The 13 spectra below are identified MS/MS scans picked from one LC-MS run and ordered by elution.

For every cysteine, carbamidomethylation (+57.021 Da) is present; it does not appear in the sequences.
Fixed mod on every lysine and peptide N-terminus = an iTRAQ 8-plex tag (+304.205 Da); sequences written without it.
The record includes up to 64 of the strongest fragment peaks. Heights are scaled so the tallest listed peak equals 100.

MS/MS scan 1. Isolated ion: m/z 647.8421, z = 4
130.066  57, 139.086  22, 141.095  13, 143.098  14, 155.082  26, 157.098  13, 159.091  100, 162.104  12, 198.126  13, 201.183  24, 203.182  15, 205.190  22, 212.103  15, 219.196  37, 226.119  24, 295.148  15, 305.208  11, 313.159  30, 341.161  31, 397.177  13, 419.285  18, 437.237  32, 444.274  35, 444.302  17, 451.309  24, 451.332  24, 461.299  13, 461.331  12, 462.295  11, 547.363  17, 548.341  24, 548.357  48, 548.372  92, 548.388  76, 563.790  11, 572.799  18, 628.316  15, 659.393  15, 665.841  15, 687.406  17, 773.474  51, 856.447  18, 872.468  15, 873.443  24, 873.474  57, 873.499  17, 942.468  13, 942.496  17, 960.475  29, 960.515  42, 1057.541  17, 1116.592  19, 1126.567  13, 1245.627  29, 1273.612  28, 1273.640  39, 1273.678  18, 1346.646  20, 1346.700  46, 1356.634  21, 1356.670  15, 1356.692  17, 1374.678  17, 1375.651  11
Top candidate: RPEADSPSETPGWTPQPK
Reliability: 0.99
Precursor error: -3.8 ppm; From protein: Tankyrase 1-binding protein C-terminal domain-containing protein (KIAA1671, A0ABI7YEQ3)
Fragment annotation: [(159.091, "immonium W"), (548.372, "y2"), (873.474, "b5"), (773.474, "y4"), (960.515, "b6"), (1273.640, "b9"), (437.237, "b5 2+"), (341.161, "int(PGW)"), (572.799, "b8 2+"), (856.447, "b5-NH3"), (687.406, "b3"), (942.496, "b6-H2O"), (1057.541, "b7"), (1374.678, "b10"), (659.393, "y3-NH3"), (1356.670, "b10-H2O"), (628.316, "b9-H2O 2+"), (1126.567, "b8-H2O"), (942.468, "y15-H2O 2+"), (563.790, "b8-H2O 2+")]

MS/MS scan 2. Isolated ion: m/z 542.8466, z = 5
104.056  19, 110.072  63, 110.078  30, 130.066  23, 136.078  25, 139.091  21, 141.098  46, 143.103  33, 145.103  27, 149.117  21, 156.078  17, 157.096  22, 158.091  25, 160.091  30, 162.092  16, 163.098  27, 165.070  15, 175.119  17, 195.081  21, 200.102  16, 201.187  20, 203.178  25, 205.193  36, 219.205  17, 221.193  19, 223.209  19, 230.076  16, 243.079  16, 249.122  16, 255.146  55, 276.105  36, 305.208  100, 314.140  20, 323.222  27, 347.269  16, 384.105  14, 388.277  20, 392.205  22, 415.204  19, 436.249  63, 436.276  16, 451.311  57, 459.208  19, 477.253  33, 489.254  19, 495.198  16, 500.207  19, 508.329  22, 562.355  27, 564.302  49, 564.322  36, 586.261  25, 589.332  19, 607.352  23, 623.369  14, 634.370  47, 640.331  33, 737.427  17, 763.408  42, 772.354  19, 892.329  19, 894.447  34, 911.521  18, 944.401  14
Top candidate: MQAQMQM(+15.99)QLQGGDGDGGAHGHHV
Reliability: 0.85
Lower-ranked matches: MQAQM(+15.99)QMQLQGGDGDGGAHGHHV (prob. 0.05)
The peaks do not settle the modification site.
Precursor error: -5.4 ppm; From protein: Septin (SEPTIN2, A0ABI7XG04)
Fragment annotation, assuming the first: [(110.072, "immonium H"), (436.249, "b1"), (255.146, "y2"), (763.408, "b4"), (894.447, "b5"), (607.352, "a3"), (392.205, "y3"), (230.076, "int(GGD)")]

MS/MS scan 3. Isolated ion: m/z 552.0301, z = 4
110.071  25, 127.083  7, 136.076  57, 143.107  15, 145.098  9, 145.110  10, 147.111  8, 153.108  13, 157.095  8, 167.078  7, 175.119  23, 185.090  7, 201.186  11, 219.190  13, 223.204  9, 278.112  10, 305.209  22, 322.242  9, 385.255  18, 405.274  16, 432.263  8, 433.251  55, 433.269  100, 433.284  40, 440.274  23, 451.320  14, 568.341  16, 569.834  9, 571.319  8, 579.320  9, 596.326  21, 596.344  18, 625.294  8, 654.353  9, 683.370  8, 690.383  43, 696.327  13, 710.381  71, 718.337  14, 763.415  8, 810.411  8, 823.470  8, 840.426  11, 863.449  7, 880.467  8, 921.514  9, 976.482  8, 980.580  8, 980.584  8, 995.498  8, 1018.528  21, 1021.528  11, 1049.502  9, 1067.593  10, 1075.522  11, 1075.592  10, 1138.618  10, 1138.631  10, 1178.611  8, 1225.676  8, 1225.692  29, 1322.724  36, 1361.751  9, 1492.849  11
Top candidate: HEM(+15.99)PPHIYAIADTAYR
Reliability: 0.90
Precursor error: -3.5 ppm; From protein: Myosin heavy chain 11 (MYH11, A0ABI7XLU1)
Fragment annotation: [(136.076, "immonium Y"), (110.071, "immonium H"), (175.119, "y1"), (718.337, "b3"), (696.327, "y6"), (654.353, "b3-CH4SO"), (1049.502, "b6"), (625.294, "y5"), (571.319, "b2"), (880.467, "y8")]

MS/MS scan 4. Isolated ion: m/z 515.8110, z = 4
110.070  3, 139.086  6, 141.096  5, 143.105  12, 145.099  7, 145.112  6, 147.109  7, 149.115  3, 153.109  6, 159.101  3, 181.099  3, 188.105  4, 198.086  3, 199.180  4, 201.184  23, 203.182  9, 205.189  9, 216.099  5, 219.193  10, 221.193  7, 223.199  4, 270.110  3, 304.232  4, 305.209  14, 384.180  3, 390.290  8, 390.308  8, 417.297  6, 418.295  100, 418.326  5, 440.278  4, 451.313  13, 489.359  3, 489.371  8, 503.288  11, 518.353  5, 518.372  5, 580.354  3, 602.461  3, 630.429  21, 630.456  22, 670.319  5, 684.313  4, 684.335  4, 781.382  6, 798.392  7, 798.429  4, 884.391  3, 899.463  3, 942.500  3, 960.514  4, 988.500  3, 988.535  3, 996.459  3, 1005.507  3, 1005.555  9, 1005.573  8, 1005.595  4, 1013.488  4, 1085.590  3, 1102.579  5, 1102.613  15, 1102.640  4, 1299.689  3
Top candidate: LVLINTPPGDREK
Reliability: 0.99
Precursor error: -4.9 ppm; From protein: Hydroxypyruvate isomerase (putative) (HYI, A0ABI8AF89)
Fragment annotation: [(418.295, "b1"), (630.456, "b3"), (1102.613, "y7"), (451.313, "y1"), (503.288, "y6 2+"), (1005.555, "y6"), (489.371, "a2"), (390.308, "a1"), (216.099, "int(NT)"), (580.354, "y2"), (602.461, "a3"), (198.086, "int(NT-H2O)"), (988.535, "y6-NH3"), (1299.689, "y9-H2O"), (1085.590, "y7-NH3")]

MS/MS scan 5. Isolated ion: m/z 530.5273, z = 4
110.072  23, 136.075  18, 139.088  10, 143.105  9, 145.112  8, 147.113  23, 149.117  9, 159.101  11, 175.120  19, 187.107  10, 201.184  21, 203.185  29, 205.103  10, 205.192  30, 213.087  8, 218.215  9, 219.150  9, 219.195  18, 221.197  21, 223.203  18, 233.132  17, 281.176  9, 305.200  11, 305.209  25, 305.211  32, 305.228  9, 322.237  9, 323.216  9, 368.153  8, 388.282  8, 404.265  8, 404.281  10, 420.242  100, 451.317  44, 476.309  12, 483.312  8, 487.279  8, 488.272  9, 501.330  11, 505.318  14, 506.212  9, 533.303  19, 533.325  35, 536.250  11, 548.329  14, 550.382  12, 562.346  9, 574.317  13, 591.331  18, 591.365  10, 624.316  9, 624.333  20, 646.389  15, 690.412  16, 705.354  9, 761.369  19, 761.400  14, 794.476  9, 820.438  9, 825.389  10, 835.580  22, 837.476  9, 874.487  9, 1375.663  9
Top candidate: DLLPYGFAIHHAGM(+15.99)TR
Reliability: 0.90
Precursor error: -8.8 ppm; From protein: U5 small nuclear ribonucleoprotein 200 kDa helicase (SNRNP200, A0ABI7YFE0)
Fragment annotation: [(420.242, "b1"), (533.325, "b2"), (110.072, "immonium H"), (175.120, "y1"), (136.075, "immonium Y"), (825.389, "y7"), (820.438, "b12 2+")]

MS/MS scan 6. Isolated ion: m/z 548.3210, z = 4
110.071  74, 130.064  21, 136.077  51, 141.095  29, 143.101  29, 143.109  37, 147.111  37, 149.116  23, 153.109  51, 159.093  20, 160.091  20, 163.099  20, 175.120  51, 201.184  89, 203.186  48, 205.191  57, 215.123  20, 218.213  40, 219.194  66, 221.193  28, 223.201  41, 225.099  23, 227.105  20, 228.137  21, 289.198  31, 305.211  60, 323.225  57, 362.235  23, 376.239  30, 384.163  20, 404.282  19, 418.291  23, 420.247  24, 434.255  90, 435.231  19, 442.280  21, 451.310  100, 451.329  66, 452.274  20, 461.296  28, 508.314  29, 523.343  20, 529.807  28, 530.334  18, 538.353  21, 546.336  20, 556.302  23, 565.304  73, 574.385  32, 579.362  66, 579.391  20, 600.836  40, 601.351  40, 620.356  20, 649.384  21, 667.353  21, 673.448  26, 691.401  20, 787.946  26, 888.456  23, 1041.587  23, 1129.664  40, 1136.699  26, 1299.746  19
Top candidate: GVIVHTM(+15.99)AAVQALGAK
Reliability: 0.90
Precursor error: -12.2 ppm; From protein: long-chain-fatty-acid--CoA ligase (ACSL3, A0ABI7ZPK7)
Fragment annotation: [(451.310, "y1"), (110.071, "immonium H"), (305.211, "cleaved tag"), (600.836, "b9 2+"), (574.385, "b3"), (461.296, "b2"), (529.807, "b7 2+"), (673.448, "b4"), (362.235, "b1"), (1299.746, "b10")]

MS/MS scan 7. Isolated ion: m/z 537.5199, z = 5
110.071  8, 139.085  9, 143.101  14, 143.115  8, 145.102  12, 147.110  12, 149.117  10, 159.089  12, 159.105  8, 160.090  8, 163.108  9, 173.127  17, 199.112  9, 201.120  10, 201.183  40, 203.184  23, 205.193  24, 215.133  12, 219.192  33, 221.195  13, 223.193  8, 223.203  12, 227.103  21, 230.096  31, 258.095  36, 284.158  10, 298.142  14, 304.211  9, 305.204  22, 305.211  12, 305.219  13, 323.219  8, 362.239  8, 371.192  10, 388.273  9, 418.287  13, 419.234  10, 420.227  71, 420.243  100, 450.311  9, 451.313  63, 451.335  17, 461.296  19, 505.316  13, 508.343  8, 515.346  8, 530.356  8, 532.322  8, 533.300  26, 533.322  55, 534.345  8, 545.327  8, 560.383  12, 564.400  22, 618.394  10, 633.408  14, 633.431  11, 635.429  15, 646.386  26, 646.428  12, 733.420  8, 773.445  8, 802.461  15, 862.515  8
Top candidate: DILSSITVKPCPEAIK
Reliability: 0.90
Precursor error: -4.7 ppm; From protein: CD9 antigen (CD9, P40239)
Fragment annotation: [(420.243, "b1"), (451.313, "y1"), (533.322, "b2"), (564.400, "y2"), (802.461, "b5-H2O"), (635.429, "y3"), (305.211, "cleaved tag")]

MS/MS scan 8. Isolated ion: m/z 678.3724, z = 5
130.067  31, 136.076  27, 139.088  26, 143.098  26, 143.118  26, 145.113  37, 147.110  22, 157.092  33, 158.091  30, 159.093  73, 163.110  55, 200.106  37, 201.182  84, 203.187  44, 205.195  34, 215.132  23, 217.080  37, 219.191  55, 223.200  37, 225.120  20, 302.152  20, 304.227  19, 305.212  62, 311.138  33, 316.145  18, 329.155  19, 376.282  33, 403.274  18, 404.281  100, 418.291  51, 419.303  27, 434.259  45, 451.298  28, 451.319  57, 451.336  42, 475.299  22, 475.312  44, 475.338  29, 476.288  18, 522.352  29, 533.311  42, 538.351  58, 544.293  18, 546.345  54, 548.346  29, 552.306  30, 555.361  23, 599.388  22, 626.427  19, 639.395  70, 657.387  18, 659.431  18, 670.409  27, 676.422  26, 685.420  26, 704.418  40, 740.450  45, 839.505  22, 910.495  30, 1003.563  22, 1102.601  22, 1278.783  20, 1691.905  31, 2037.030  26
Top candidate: VAPSKWEAVDESELEAQAVTTSK
Reliability: 0.90
Precursor error: -2.4 ppm; From protein: U2 snRNP associated SURP domain containing (U2SURP, A0ABI7XU80)
Fragment annotation: [(404.281, "b1"), (159.093, "immonium W"), (639.395, "y3"), (305.212, "cleaved tag"), (538.351, "y2"), (451.319, "y1"), (546.345, "b5 2+"), (740.450, "y4"), (475.312, "b2"), (376.282, "a1"), (910.495, "y19 3+"), (839.505, "y5")]

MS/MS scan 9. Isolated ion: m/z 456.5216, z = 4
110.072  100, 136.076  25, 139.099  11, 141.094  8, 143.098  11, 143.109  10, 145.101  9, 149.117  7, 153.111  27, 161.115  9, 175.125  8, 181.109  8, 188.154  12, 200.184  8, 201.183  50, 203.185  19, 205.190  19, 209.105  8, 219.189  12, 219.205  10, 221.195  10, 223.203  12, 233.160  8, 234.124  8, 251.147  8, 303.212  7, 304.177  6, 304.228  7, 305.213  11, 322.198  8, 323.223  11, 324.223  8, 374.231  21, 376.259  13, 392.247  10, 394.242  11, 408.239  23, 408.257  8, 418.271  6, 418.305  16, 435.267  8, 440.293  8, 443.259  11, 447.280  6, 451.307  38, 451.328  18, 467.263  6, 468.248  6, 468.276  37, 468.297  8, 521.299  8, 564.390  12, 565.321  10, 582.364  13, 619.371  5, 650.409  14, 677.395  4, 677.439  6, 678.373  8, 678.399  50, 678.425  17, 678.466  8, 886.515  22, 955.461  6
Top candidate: YPLHAIMEIK
Reliability: 0.95
Precursor error: -3.5 ppm; From protein: Wolframin ER transmembrane glycoprotein (WFS1, A0ABI7Y786)
Fragment annotation: [(110.072, "immonium H"), (678.399, "y9 2+"), (468.276, "b1"), (136.076, "immonium Y"), (408.239, "b4 2+"), (886.515, "b5"), (678.425, "b3"), (650.409, "a3"), (305.213, "cleaved tag"), (565.321, "b2")]

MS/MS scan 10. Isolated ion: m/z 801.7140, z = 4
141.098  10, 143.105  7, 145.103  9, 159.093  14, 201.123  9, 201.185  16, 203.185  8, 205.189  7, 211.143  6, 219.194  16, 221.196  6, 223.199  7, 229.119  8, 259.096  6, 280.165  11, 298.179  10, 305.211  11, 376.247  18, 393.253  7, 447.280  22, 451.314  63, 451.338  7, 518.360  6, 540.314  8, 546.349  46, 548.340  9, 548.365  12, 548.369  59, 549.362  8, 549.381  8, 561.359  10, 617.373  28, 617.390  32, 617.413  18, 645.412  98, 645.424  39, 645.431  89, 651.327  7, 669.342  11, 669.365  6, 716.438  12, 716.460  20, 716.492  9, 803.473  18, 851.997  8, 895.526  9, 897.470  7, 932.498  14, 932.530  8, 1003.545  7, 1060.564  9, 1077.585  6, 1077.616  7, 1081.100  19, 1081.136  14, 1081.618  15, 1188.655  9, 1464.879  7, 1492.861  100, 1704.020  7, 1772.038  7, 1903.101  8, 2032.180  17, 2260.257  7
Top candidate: AAVAWEAGKPLSIEEVEVAPPK
Reliability: 0.99
Precursor error: -3.1 ppm; From protein: S-(hydroxymethyl)glutathione dehydrogenase (ADH5, A0ABI7ZZ88)
Fragment annotation: [(1492.861, "b9"), (451.314, "y1"), (548.369, "y2"), (546.349, "b3"), (645.424, "y3"), (617.390, "b4"), (447.280, "b2"), (716.460, "y4"), (1081.100, "b15 2+"), (376.247, "b1"), (803.473, "b5"), (2032.180, "b14"), (159.093, "immonium W"), (669.342, "int(PLSIEE)"), (305.211, "cleaved tag"), (561.359, "int(AGK)"), (1060.564, "b8"), (895.526, "b12 2+"), (201.123, "int(LS)"), (851.997, "b11 2+"), (1903.101, "b13"), (229.119, "int(EV)"), (932.530, "b6"), (2260.257, "b16"), (1772.038, "b12-H2O"), (1003.545, "b7"), (211.143, "int(PL)"), (518.360, "a3")]

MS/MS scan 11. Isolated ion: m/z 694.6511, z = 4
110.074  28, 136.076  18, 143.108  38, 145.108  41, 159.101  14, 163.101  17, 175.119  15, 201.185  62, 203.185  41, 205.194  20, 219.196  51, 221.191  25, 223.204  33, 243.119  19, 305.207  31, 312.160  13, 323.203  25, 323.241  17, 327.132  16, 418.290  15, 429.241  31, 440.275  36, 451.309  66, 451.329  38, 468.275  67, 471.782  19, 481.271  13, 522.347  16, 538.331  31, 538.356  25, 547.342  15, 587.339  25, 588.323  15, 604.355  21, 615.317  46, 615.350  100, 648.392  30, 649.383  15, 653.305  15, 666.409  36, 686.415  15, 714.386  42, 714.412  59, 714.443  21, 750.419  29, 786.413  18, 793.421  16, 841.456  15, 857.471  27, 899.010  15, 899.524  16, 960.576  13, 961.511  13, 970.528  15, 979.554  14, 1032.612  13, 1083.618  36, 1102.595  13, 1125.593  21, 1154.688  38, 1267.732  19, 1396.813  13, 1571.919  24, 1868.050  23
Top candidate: YFVPPDKDLLALEQSK
Reliability: 0.90
Precursor error: -8.4 ppm; From protein: Rhodanese domain-containing protein (PDPR, A0ABI7W0Z3)
Fragment annotation: [(615.350, "b2"), (468.275, "b1"), (714.412, "b3"), (1154.688, "y15 2+"), (666.409, "y3"), (440.275, "a1"), (648.392, "y3-H2O"), (857.471, "int(PPDKD)"), (587.339, "a2"), (538.356, "y2"), (1868.050, "b11"), (136.076, "immonium Y"), (899.010, "b10 2+"), (686.415, "a3"), (649.383, "y3-NH3"), (979.554, "y6")]

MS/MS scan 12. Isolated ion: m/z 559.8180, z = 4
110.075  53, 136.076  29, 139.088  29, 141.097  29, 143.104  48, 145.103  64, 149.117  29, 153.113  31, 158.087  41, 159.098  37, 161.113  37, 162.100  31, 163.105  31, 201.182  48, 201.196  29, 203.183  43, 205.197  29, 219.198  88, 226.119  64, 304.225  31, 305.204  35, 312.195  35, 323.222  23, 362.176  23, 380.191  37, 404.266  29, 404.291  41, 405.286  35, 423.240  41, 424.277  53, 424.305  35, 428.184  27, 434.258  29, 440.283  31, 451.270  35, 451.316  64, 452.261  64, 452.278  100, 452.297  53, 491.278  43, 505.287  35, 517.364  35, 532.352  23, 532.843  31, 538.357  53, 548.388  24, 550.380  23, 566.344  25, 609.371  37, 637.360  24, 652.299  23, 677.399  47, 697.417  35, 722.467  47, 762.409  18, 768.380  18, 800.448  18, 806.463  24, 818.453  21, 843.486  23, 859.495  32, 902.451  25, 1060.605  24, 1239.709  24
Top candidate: FPQPLTM(+15.99)LEHLASK
Reliability: 0.90
Precursor error: -5.3 ppm; From protein: Glucosidase II alpha subunit (GANAB, A0ABI8ARR4)
Fragment annotation: [(452.278, "b1"), (451.316, "y1"), (722.467, "y4")]

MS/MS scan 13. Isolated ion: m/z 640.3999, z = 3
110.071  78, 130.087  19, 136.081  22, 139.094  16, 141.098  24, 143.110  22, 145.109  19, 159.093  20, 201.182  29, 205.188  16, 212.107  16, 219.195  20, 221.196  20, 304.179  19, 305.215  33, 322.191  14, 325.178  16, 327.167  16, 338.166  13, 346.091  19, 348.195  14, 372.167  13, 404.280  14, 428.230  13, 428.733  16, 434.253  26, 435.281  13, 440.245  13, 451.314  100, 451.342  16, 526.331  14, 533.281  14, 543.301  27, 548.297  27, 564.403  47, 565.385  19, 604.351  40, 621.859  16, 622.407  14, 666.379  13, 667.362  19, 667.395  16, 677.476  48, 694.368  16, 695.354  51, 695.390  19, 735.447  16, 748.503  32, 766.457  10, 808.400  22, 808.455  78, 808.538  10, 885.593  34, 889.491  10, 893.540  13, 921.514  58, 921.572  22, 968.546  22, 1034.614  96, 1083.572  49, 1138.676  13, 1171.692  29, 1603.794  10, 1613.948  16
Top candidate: EGGFLLLHALLK
Reliability: 0.99
Precursor error: -4.5 ppm; From protein: Fatty acid synthase (FASN, A0ABI7YDG3)
Fragment annotation: [(451.314, "y1"), (1034.614, "b7"), (808.455, "b5"), (110.071, "immonium H"), (695.354, "b4"), (677.476, "y3"), (564.403, "y2"), (885.593, "y5"), (305.215, "cleaved tag"), (1171.692, "b8"), (548.297, "b3"), (434.253, "b1"), (621.859, "b9 2+")]

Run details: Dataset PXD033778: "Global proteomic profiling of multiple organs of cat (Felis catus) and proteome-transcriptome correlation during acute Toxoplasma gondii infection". Species sampled: Felis catus. Sample details: time: 7 days post-infection. Enzymatic digestion was performed using trypsin. These spectra were measured on TripleTOF 5600.